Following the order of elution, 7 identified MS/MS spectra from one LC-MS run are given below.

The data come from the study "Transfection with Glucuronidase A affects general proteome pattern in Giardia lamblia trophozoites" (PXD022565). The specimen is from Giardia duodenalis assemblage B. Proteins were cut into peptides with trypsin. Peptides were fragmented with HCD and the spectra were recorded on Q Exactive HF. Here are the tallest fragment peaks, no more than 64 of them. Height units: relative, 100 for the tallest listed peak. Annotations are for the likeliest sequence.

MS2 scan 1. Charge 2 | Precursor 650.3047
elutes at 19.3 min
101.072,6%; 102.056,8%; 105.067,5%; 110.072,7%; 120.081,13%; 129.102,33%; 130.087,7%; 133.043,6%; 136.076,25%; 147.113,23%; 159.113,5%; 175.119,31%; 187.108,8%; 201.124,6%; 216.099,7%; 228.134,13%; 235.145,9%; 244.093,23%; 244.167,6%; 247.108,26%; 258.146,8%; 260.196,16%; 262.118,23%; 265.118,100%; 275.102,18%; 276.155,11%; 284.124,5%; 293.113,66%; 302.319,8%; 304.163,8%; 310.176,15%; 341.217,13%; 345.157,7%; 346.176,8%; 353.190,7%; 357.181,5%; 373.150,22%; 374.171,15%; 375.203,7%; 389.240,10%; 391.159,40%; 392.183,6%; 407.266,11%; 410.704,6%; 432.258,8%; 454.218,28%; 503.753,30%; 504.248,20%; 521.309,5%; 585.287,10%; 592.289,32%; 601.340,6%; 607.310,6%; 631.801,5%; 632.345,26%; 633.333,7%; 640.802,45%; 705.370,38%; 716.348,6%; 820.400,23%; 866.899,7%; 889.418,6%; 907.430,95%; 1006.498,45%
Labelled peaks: {"a1": 102.056, "imm. C(cam)": 133.043, "imm. Y": 136.076, "internal-VS-CO": 159.113, "y1": 175.119, "internal-VS": 187.108, "internal-KE": 258.146, "a2": 265.118, "b2-H2O": 275.102, "b2": 293.113, "y2": 304.163, "y5(2+)": 353.190, "b3-H2O": 374.171, "b3": 392.183, "y6(2+)": 410.704, "y3": 432.258, "y7(2+)": 454.218, "y8(2+)": 503.753, "y9(2+)": 585.287, "y4": 592.289, "precursor-H2O(2+)": 640.802, "y5": 705.370, "y6": 820.400, "y7-H2O": 889.418, "y7": 907.430, "y8": 1006.498}
Candidate: EYVSDIC[Carbamidomethyl]KER isolated at M+1
Chance of being right: 99%
Modified residues: carbamidomethylation on C7
Calculated mass: 1297.5973 Da
Bond coverage: 9 of 9
Precursor neutral mass: 1298.595 Da (M+1 peak)
Residues the ladder does not order: none

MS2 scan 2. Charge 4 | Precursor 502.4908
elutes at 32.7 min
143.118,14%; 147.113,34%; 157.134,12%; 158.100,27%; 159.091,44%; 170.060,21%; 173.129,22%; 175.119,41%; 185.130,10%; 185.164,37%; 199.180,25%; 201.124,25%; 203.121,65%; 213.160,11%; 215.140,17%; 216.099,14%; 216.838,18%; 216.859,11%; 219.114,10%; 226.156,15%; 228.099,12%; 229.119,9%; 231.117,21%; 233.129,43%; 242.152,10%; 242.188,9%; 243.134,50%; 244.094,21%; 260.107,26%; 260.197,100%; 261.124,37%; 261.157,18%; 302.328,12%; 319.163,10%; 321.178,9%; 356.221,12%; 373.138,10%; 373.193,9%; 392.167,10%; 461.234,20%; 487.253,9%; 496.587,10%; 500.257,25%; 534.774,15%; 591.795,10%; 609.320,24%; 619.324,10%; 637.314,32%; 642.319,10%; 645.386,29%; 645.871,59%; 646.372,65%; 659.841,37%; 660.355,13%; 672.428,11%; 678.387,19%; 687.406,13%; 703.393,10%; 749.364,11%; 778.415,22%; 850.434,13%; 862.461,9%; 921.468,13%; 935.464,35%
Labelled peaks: {"y1": 175.119, "a2": 203.121, "b2": 231.117, "y5(2+)": 319.163, "internal-PYM": 392.167, "y8(2+)": 461.234, "y4": 500.257, "y9(2+)": 534.774, "y10(2+)": 591.795, "y5": 637.314, "y11(2+)": 642.319, "y13-H2O(2+)": 749.364, "y7": 850.434, "y8": 921.468}
Candidate: MVPYMTTNFANVHSTHR isolated at M+1
Chance of being right: 99%
Modified residues: none
Calculated mass: 2004.9298 Da
Bond coverage: 9 of 16
Precursor neutral mass: 2005.934 Da (M+1 peak)
Residues the ladder does not order: M1-V2, P3-T6, N11-V12, S14-H16

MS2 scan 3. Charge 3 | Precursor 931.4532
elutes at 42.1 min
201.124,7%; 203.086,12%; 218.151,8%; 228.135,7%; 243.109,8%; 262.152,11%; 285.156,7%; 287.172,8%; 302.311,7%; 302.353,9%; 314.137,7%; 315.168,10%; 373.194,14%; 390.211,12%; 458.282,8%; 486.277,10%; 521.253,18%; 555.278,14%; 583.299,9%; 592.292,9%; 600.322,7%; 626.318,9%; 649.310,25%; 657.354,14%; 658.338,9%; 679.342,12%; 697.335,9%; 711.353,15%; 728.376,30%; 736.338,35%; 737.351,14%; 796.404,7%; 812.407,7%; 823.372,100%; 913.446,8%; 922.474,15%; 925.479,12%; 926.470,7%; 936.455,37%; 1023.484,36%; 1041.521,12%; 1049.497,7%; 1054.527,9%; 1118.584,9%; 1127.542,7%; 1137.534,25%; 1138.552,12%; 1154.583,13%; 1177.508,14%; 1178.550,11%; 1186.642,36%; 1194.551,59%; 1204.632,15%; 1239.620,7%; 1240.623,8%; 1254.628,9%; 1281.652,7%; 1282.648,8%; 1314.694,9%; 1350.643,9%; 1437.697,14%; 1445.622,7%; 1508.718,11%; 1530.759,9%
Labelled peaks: {"internal-SI": 201.124, "b2": 203.086, "internal-LN": 228.135, "internal-NQ": 243.109, "y2": 262.152, "internal-GLN": 285.156, "internal-PTD": 314.137, "internal-NSI": 315.168, "b4": 373.194, "y3": 390.211, "a5": 458.282, "b5": 486.277, "y4": 521.253, "internal-PTDIQ": 555.278, "b6-NH3": 583.299, "y5": 592.292, "b6": 600.322, "internal-PTDIQA": 626.318, "y6": 649.310, "b7-NH3": 711.353, "b7": 728.376, "y7": 736.338, "y8": 823.372, "b9": 926.470, "y9": 936.455, "y10": 1023.484, "b10": 1041.521, "y11": 1137.534, "b11": 1154.583, "y12-NH3": 1177.508, "y12": 1194.551, "b12": 1282.648, "y14": 1350.643, "y15": 1437.697, "y16": 1508.718}
Candidate: AMLGLNQPTDIQASGVGNSISSGAMQSR isolated at M+2
Chance of being right: 98%
Modified residues: none
Calculated mass: 2789.3436 Da
Bond coverage: 22 of 27
Precursor neutral mass: 2791.338 Da (M+2 peak)
Residues the ladder does not order: A1-M2, L3-G4, P8-T9, G15-V16, S27-R28

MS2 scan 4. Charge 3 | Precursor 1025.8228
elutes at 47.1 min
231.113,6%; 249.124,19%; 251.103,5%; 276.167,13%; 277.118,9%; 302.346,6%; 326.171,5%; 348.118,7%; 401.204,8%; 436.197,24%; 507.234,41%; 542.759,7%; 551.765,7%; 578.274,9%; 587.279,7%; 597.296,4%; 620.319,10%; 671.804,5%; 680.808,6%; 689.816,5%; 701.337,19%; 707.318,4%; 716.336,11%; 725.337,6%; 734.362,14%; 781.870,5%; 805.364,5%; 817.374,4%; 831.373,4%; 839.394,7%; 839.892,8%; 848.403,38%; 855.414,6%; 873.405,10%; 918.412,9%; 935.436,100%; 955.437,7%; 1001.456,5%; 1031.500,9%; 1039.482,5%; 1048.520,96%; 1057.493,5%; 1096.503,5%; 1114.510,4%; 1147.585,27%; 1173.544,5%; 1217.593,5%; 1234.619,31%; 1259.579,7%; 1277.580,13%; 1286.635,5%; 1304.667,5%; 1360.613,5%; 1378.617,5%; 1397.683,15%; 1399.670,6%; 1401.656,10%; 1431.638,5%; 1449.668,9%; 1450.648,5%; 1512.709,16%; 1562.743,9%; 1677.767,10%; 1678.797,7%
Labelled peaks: {"a2": 249.124, "internal-YS": 251.103, "y2": 276.167, "b2": 277.118, "internal-PVE": 326.171, "internal-TALD": 401.204, "y3": 436.197, "y4": 507.234, "internal-PVERD": 597.296, "y5": 620.319, "b12-H2O(2+)": 680.808, "b12(2+)": 689.816, "b13-H2O(2+)": 716.336, "b13(2+)": 725.337, "y6": 734.362, "b14(2+)": 781.870, "y7-NH3": 831.373, "b15(2+)": 839.394, "b15(2+) 13C": 839.892, "y7": 848.403, "b7": 873.405, "y8-NH3": 918.412, "y8": 935.436, "b17-H2O(2+)": 955.437, "y9-NH3": 1031.500, "b9-H2O": 1039.482, "y9": 1048.520, "b9": 1057.493, "b10-H2O": 1096.503, "b10": 1114.510, "y10": 1147.585, "y11-NH3": 1217.593, "y11": 1234.619, "b11-H2O": 1259.579, "b11": 1277.580, "b12-H2O": 1360.613, "b12": 1378.617, "y12": 1397.683, "y25(2+)": 1399.670, "b13-H2O": 1431.638, "b13": 1449.668, "y13": 1512.709, "b14": 1562.743, "b15": 1677.767}
Candidate: EFPVERDPSGYTALDYSVISNNIAC[Carbamidomethyl]TR isolated at M+1
Chance of being right: 99%
Modified residues: carbamidomethylation on C25
Calculated mass: 3073.4451 Da
Bond coverage: 19 of 26
Precursor neutral mass: 3074.447 Da (M+1 peak)
Residues the ladder does not order: E1-F2, P3-D7, P8-S9, T26-R27

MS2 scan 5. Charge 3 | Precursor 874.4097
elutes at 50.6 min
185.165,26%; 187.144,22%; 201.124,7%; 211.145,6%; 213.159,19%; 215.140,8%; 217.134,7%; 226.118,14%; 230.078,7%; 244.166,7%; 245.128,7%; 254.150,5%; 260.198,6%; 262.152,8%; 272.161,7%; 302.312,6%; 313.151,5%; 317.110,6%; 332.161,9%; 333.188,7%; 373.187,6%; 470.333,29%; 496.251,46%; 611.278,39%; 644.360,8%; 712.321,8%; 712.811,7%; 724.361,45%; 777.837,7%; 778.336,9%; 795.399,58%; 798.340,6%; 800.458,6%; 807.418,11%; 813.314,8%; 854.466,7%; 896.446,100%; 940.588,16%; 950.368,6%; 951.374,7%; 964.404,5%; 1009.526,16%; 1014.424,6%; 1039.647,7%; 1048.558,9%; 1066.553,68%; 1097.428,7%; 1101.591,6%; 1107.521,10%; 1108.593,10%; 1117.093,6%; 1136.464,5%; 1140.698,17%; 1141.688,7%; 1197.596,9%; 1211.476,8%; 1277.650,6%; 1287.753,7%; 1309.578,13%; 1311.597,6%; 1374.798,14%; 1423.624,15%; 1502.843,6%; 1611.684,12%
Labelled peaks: {"a2": 185.165, "internal-LT-CO": 187.144, "b2": 213.159, "internal-LT": 215.140, "internal-DN": 230.078, "internal-GLT-H2O": 254.150, "y2": 262.152, "internal-GLT": 272.161, "internal-SDN": 317.110, "y3": 333.188, "y4": 496.251, "y5": 611.278, "b5": 644.360, "b12(2+)": 712.321, "y6": 724.361, "b13(2+)": 777.837, "b13(2+) 13C": 778.336, "y7": 795.399, "b6": 807.418, "y8": 896.446, "y9": 1009.526, "y10": 1066.553, "b9": 1107.521, "y11": 1197.596, "b11": 1309.578, "b12": 1423.624, "b14": 1611.684}
Candidate: VLFFHYGNESDNMGLTALDYASR isolated at M+1
Chance of being right: 99%
Modified residues: none
Calculated mass: 2619.2064 Da
Bond coverage: 15 of 22
Precursor neutral mass: 2620.207 Da (M+1 peak)
Residues the ladder does not order: V1-L2, F3-H5, G7-E9, S10-D11, S22-R23

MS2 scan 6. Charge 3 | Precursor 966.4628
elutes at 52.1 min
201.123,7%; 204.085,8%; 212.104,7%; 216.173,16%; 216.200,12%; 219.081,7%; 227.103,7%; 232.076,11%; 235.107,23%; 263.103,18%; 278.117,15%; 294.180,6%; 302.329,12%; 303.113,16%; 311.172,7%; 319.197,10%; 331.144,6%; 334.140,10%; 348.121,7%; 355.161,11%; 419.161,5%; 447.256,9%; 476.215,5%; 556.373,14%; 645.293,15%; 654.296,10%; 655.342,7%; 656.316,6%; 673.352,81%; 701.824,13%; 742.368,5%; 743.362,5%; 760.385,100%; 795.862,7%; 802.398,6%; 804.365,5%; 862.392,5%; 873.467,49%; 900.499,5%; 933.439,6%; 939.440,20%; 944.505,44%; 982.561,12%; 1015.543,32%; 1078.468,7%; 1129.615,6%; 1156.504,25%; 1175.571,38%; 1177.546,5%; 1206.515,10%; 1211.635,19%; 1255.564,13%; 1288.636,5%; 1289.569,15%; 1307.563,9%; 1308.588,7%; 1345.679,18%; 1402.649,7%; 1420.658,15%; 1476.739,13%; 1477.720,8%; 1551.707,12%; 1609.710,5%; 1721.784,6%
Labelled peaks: {"y2-NH3": 201.123, "b2": 219.081, "internal-PE": 227.103, "internal-C[Carbamidomethyl]A": 232.076, "internal-C[Carbamidomethyl]AA": 303.113, "y3": 319.197, "internal-GLC[Carbamidomethyl]": 331.144, "b3": 348.121, "internal-PEQ": 355.161, "b4": 419.161, "y4": 447.256, "b12-H2O(2+)": 645.293, "b12(2+)": 654.296, "y6-H2O": 655.342, "y6-NH3": 656.316, "y6": 673.352, "b13-H2O(2+)": 701.824, "y7-H2O": 742.368, "y7-NH3": 743.362, "y7": 760.385, "b15-H2O(2+)": 795.862, "b8": 862.392, "y8": 873.467, "y9": 944.505, "y10": 1015.543, "b10": 1078.468, "y11": 1175.571, "b11": 1206.515, "y12": 1288.636, "b12-H2O": 1289.569, "b12": 1307.563, "y13": 1345.679, "b13-H2O": 1402.649, "b13": 1420.658, "y14": 1476.739, "b14": 1551.707, "b16": 1721.784}
Candidate: SMEASLKDSEQTIMGLC[Carbamidomethyl]AALSPEQTAK isolated at M+1
Chance of being right: 99%
Modified residues: carbamidomethylation on C17
Calculated mass: 2895.3664 Da
Bond coverage: 18 of 26
Precursor neutral mass: 2896.367 Da (M+1 peak)
Residues the ladder does not order: S1-M2, S5-D8, S9-E10, P22-E23, T25-K27

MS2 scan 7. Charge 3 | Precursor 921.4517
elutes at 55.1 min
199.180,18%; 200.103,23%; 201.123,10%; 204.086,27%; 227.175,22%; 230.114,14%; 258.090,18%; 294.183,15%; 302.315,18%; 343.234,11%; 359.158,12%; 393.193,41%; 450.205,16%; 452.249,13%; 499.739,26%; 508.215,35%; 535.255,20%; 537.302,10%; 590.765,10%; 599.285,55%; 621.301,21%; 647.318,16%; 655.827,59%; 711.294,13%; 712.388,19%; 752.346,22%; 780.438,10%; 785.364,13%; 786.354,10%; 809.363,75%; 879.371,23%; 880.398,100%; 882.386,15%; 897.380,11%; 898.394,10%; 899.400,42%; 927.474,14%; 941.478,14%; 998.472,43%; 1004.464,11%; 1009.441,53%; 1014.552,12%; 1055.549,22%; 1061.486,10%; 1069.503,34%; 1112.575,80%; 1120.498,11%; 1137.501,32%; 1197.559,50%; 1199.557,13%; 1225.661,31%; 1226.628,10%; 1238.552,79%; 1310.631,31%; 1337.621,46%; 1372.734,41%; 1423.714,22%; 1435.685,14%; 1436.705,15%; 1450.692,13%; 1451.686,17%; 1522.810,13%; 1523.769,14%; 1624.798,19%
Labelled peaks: {"internal-LL-CO": 199.180, "internal-AQ": 200.103, "internal-VT": 201.123, "internal-LL": 227.175, "internal-TQ": 230.114, "internal-TQE": 359.158, "y3": 393.193, "b8(2+)": 450.205, "b9(2+)": 499.739, "y4": 508.215, "b10(2+)": 535.255, "b11-NH3(2+)": 590.765, "b11(2+)": 599.285, "y5": 621.301, "b12-NH3(2+)": 647.318, "b12(2+)": 655.827, "y6": 752.346, "b7": 785.364, "y7": 809.363, "y8": 880.398, "b8-NH3": 882.386, "b8": 899.400, "b9": 998.472, "y9": 1009.441, "b10": 1069.503, "y10": 1137.501, "b11": 1197.559, "y11": 1238.552, "b12": 1310.631, "y12": 1337.621, "b13": 1423.714, "y13": 1450.692, "y13 13C": 1451.686, "b14": 1522.810}
Candidate: AIEHGNYNVAQLLVTQEAGMIDSMR isolated at M+2
Chance of being right: 99%
Modified residues: none
Calculated mass: 2759.3371 Da
Bond coverage: 16 of 24
Precursor neutral mass: 2761.333 Da (M+2 peak)
Residues the ladder does not order: A1-Y7, S23-R25